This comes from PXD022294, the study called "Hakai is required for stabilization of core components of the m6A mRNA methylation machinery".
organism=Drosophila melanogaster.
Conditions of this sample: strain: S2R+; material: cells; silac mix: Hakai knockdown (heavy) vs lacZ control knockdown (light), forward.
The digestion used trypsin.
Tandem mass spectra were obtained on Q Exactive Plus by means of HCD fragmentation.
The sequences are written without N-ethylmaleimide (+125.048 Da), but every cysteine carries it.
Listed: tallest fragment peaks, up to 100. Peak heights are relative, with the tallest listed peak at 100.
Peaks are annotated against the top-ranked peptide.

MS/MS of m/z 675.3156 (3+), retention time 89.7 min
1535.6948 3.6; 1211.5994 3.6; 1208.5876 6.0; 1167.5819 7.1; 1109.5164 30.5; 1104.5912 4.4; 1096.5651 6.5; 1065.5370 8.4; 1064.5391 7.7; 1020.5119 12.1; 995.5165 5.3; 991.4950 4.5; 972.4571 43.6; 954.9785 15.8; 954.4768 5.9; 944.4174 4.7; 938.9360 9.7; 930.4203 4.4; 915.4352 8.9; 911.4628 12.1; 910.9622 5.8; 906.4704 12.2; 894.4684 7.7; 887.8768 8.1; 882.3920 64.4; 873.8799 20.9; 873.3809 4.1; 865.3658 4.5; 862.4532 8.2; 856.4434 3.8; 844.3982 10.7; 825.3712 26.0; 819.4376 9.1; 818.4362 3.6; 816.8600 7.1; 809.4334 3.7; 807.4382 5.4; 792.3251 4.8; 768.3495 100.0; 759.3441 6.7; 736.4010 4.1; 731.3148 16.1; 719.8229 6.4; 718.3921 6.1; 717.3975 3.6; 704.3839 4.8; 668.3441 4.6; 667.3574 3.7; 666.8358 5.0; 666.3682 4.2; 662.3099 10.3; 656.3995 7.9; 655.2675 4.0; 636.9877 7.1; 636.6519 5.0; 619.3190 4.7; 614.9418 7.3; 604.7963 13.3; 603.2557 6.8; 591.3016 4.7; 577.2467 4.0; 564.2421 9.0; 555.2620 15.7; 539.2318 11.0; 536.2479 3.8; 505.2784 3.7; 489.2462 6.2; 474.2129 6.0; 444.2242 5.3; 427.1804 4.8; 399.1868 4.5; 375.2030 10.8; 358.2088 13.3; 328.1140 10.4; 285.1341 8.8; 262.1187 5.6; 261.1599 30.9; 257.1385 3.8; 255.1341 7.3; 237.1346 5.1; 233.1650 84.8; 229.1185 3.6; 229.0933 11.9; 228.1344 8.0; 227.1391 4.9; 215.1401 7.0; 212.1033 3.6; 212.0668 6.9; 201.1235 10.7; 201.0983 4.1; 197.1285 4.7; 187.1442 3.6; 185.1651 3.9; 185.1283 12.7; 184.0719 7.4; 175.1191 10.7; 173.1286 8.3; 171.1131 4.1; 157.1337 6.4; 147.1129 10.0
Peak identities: 175.1191 = y1 | 474.2129 = y3 | 603.2557 = y4 | 731.3148 = y5 | 844.3982 = y6 | 972.4571 = y8 | 1208.5876 = y10 | 604.7963 = y10(2+) | 662.3099 = y11(2+) | 719.8229 = y12(2+) | 1535.6948 = y13 | 768.3495 = y13(2+) | 825.3712 = y14(2+) | 882.3920 = y15(2+) | 938.9360 = y16(2+) | 261.1599 = b2 | 375.2030 = b3 | 489.2462 = b4 | 759.3441 = y13-H2O(2+) | 816.8600 = y14-NH3(2+) | 873.3809 = y15-H2O(2+) | 873.8799 = y15-NH3(2+) | 930.4203 = y16-NH3(2+) | 233.1650 = a2 | 157.1337 = internal AI-CO | 185.1283 = internal AI | 201.0983 = internal NN-CO | 212.1033 = internal NP | 228.1344 = internal LN | 229.0933 = internal NN | 237.1346 = internal VH | 328.1140 = internal PDD | 427.1804 = internal PDDV | 564.2421 = internal PDDVH
Leading candidate: FLNNPDDVHGAIQECAR
How sure: 0.99
Runners-up: none close
Chemical formula: C86H130N26O29S
Error: +1.6 ppm
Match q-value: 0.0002
Protein: Negative elongation factor D (TH1, Q24134)
Protein positions: 200-216
Taxon: Drosophila melanogaster
Observed mass: 2022.925 Da